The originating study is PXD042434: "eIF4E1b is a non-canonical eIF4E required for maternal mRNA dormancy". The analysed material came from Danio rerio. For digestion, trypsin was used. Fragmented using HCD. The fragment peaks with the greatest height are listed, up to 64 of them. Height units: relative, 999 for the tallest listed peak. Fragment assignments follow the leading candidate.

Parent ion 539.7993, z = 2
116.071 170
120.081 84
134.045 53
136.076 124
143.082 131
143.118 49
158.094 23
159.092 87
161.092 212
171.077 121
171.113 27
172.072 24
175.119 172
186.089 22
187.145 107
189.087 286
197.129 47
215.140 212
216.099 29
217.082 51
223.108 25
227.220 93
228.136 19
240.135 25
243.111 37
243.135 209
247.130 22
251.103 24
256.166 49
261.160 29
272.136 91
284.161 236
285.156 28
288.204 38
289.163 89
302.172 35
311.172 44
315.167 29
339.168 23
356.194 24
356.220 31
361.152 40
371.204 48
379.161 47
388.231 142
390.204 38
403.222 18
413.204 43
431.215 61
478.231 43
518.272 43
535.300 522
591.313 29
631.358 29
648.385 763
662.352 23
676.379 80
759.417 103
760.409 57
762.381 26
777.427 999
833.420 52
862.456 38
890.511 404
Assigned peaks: {"y1": 175.12, "y2": 289.16, "y3": 388.23, "y4": 535.30, "y5": 648.39, "y6": 777.43, "y7": 890.51, "b2": 189.09, "b3": 302.17, "b4": 431.22, "y1-NH3": 158.09, "y2-NH3": 272.14, "y3-NH3": 371.20, "y4-NH3": 518.27, "y5-NH3": 631.36, "y6-H2O": 759.42, "b2-H2O": 171.08, "b3-H2O": 284.16, "b4-H2O": 413.20, "a2": 161.09, "a4": 403.22, "int TI-CO": 187.15, "int TI-H2O": 197.13, "int TI": 215.14, "int IE": 243.14, "int LF": 261.16, "int IEL": 356.22, "int ELF": 390.20, "Imm-F": 120.08}
ID: STIELFVNR, 99%
PTMs: none
Error: +2.0 ppm
Matched intensity: 76%
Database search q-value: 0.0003
Protein: Transmembrane 9 superfamily member (tm9sf2, Q7ZUF5)
Position in protein: 53-61